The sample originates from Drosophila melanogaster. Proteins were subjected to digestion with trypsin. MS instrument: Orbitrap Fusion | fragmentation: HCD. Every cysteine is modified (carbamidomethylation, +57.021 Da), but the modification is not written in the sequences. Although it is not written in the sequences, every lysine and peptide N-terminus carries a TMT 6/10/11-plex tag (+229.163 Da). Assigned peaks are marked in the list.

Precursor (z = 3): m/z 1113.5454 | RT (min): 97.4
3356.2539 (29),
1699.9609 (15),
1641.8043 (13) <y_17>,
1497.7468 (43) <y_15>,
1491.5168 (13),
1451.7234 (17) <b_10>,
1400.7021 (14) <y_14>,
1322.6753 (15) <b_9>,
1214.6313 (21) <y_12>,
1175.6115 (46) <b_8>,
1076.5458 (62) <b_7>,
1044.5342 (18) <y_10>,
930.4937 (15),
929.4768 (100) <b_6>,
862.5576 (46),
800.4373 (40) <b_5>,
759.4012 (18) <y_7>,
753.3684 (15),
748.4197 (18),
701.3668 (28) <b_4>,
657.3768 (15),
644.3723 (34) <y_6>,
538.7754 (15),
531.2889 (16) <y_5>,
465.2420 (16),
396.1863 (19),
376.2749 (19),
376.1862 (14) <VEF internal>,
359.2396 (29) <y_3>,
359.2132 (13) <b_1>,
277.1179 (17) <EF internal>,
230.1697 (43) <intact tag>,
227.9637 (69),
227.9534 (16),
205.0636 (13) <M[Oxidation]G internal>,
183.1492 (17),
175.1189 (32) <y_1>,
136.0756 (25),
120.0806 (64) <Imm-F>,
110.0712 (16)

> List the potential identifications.
EVENVEFVFEVM[Oxidation]GSPGEGIDAVDLGDALR
Confidence: very strong

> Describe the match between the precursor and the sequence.
Computed m/z 1113.5482, giving -2.5 ppm error.

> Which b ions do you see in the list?
b1, b4, b5, b6, b7, b8, b9 and b10.